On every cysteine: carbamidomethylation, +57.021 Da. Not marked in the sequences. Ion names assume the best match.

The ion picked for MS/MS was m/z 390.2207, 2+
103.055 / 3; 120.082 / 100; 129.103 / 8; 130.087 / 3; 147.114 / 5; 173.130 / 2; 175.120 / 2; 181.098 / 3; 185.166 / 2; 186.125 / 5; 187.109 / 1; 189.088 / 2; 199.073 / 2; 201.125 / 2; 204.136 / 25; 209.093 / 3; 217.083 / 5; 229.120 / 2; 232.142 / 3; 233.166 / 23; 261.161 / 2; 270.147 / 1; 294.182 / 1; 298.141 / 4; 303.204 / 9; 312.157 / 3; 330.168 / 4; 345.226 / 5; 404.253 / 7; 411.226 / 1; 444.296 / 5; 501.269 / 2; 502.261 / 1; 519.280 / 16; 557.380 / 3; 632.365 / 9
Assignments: {"y1": 147.114, "y2": 204.136, "y3": 303.204, "y4": 404.253, "y5": 519.280, "y6": 632.365, "b2": 261.161, "y1-H2O": 129.103, "y1-NH3": 130.087, "y2-H2O": 186.125, "y2-NH3": 187.109, "y5-H2O": 501.269, "a2": 233.166, "int. TV-CO": 173.130, "int. DT-CO": 189.088, "int. DT-H2O": 199.073, "int. TV": 201.125, "int. DT": 217.083, "int. LD": 229.120, "int. LDT-H2O": 312.157, "int. LDT": 330.168, "immonium F": 120.082}
Possible sequences:
#1 FLDTVGK [0.99]
Mass error: +5.6 ppm
Share of listed intensity explained: 86%
Cleavages seen: 6 of 6
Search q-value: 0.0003
Species: Candida albicans
Neutral mass: 778.427 Da
Order taken from the database: none

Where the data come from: Sample: Candida albicans. Sample details: material: isolated mitochondria; extract: FASP trypsin digest. Proteins were digested with trypsin. How were the spectra acquired? On LTQ Orbitrap Elite, using HCD.